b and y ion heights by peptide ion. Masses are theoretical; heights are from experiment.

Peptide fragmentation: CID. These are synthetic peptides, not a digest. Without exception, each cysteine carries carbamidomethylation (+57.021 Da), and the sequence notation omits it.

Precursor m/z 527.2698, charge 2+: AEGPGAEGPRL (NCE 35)
201.0870	5	b2+
258.1085	3	b3+
385.2558	3	y3+
398.7192	31	y8++
412.1827	4	b5+
427.2299	100	y9++
442.2773	22	y4+
461.7225	10	b10++
483.2198	8	b6+
491.7513	4	y10++
571.3198	21	y5+
612.2624	8	b7+
642.3569	4	y6+
699.3784	4	y7+
796.4312	7	y8+
853.4526	16	y9+

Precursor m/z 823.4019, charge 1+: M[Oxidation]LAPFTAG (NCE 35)
261.1267	3	b2+
332.1638	5	b3+
492.2453	100	y5+
563.2824	19	y6+
576.2850	11	b5+
677.3327	21	b6+
748.3698	56	b7+

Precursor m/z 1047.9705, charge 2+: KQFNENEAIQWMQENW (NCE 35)
319.1401	2	y2+
404.2292	2	b3+
448.1827	4	y3+
518.2722	2	b4+
576.2413	13	y4+
647.3148	6	b5+
694.8333	2	b11++
707.2817	17	y5+
760.3536	2	b12++
761.3577	5	b6+
824.3828	5	b13++
888.9041	11	b14++
890.4003	20	b7+
893.3610	41	y6+
945.9256	46	b15++
961.4374	27	b8+
1021.4196	65	y7+
1074.5215	100	b9+
1134.5037	12	y8+
1202.5801	60	b10+
1205.5408	10	y9+
1334.5834	3	y10+
1388.6593	52	b11+
1448.6263	6	y11+
1519.6998	36	b12+
1577.6689	3	y12+
1647.7584	18	b13+
1691.7118	3	y13+
1776.8010	11	b14+
1838.7803	2	y14+

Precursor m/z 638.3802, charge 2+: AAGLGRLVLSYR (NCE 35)
200.1030	11	b3+
313.1870	5	b4+
320.2005	1	b7++
338.1823	17	y2+
369.7347	1	b8++
370.2085	4	b5+
425.2143	46	y3+
426.2767	11	b9++
453.7796	3	y7++
469.7927	1	b10++
482.2903	12	y8++
526.3096	41	b6+
538.2984	79	y4+
551.3244	5	b11++
567.3431	17	y10++
602.8617	10	y11++
639.3937	1	b7+
738.4621	55	b8+
750.4509	100	y6+
851.5461	83	b9+
938.5782	53	b10+
963.5734	2	y8+
1101.6415	71	b11+

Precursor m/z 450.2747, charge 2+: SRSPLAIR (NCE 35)
175.1190	50	y1+
214.6162	2	b4++
244.1404	23	b2+
271.1583	14	b5++
285.1921	10	y5++
288.2030	7	y2+
306.6768	4	b6++
328.7081	6	y6++
331.1725	14	b3+
359.2401	14	y3+
363.2189	3	b7++
406.7587	11	y7++
428.2252	9	b4+
472.3242	6	y4+
541.3093	14	b5+
569.3770	65	y5+
612.3464	68	b6+
656.4090	100	y6+
725.4304	77	b7+

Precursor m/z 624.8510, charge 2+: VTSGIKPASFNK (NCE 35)
201.1234	4	b2+
261.1557	11	y2+
288.1554	2	b3+
332.1767	4	y6++
342.2080	3	b7++
345.1768	9	b4+
377.7265	4	b8++
396.2242	2	y7++
408.2242	12	y3+
421.2425	4	b9++
458.2609	30	b5+
481.2769	9	y9++
494.7767	6	b10++
495.2562	13	y4+
524.7929	100	y10++
551.7982	18	b11++
566.2933	11	y5+
575.3168	75	y11++
586.3559	12	b6+
663.3461	94	y6+
683.4086	3	b7+
791.4410	64	y7+
841.4778	9	b9+
904.5251	8	y8+
961.5466	15	y9+
988.5462	27	b10+
1048.5786	36	y10+
1102.5891	21	b11+
1149.6262	2	y11+

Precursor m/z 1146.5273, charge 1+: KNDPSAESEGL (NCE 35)
534.2406	1	y5+
542.2569	2	b5+
605.2777	2	y6+
613.2940	4	b6+
742.3366	17	b7+
789.3625	100	y8+
829.3687	6	b8+
904.3894	6	y9+
958.4113	30	b9+
1015.4327	8	b10+
1018.4324	6	y10+

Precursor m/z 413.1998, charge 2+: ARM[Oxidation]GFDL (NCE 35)
132.1019	22	y1+
228.1455	10	b2+
247.1288	40	y2+
290.1390	1	b5++
347.6525	82	b6++
375.1809	5	b3+
377.6812	1	y6++
394.1973	4	y3+
432.2024	6	b4+
451.2187	2	y4+
579.2708	65	b5+
598.2542	13	y5+
694.2977	100	b6+

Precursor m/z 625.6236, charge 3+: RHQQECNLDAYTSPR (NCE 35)
211.6166	3	b3++
272.1717	8	y2+
275.6459	4	b4++
294.1673	6	b2+
312.1610	2	y5++
340.1672	6	b5++
347.6796	2	y6++
359.2037	10	y3+
405.1931	2	y7++
420.1825	12	b6++
422.2259	10	b3+
460.2514	32	y4+
461.7351	9	y8++
477.2039	46	b7++
518.7565	6	y9++
533.7460	85	b8++
550.2845	11	b4+
591.2595	100	b9++
598.7719	20	y10++
663.2932	4	y11++
679.3270	12	b5+
694.3519	47	y6+
708.3097	33	b11++
727.3224	7	y12++
758.8335	12	b12++
791.3517	13	y13++
802.3495	9	b13++
809.3788	66	y7+
839.3577	6	b6+
850.8759	4	b14++
859.8812	2	y14++
922.4629	8	y8+
953.4006	4	b7+
1036.5059	3	y9+
1066.4847	2	b8+
1196.5365	2	y10+
1252.5487	2	b10+

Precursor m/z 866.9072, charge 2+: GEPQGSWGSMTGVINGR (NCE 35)
284.1241	3	b3+
346.1833	2	y3+
412.1827	4	b4+
459.2674	7	y4+
469.2041	2	b5+
556.2361	4	b6+
558.3358	3	y5+
589.2928	2	y11++
615.3573	4	y6+
661.3195	2	y13++
716.4050	8	y7+
725.3488	3	y14++
742.3155	5	b7+
773.8752	100	y15++
799.3369	4	b8+
838.3965	21	y16++
847.4454	4	y8+
886.3690	2	b9+
934.4775	5	y9+
991.4990	10	y10+
1017.4095	4	b10+
1118.4572	4	b11+
1175.4786	2	b12+
1177.5782	6	y11+
1264.6102	2	y12+
1274.5470	5	b13+
1321.6317	5	y13+
1387.6311	4	b14+
1501.6740	2	b15+
1558.6954	1	b16+